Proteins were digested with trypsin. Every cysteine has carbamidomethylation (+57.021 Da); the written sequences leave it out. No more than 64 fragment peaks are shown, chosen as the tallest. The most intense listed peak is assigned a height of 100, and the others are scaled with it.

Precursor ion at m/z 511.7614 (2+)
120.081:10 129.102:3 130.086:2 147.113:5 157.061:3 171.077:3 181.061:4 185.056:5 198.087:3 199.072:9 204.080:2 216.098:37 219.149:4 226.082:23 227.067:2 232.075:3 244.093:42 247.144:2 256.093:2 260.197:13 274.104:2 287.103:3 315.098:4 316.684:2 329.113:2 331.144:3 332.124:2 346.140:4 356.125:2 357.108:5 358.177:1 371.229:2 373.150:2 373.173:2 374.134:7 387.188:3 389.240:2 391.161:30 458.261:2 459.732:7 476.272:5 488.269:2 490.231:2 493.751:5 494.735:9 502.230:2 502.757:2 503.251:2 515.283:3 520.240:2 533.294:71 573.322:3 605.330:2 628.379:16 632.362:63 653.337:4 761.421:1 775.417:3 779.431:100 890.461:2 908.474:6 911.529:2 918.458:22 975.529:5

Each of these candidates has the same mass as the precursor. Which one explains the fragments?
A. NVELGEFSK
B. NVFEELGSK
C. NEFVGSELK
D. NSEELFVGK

Answer: C

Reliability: 0.99
Annotated peaks:
779.431 y7
533.294 y5
632.362 y6
244.093 b2
216.098 a2
391.161 b3
226.082 b2-H2O
260.197 y2
120.081 immonium F
374.134 b3-NH3
908.474 y8
147.113 y1
476.272 y4
219.149 int(FV-CO)
129.102 y1-H2O
387.188 int(GSEL)
515.283 y5-H2O
130.086 y1-NH3
389.240 y3
503.251 p-NH3^2+
274.104 int(GSE)
256.093 int(GSE-H2O)
890.461 y8-H2O
458.261 y4-H2O
316.684 y6^2+
502.757 p-H2O^2+
227.067 b2-NH3
371.229 y3-H2O
490.231 b4
373.150 b3-H2O
373.173 int(VGSE)
247.144 int(FV)
761.421 y7-H2O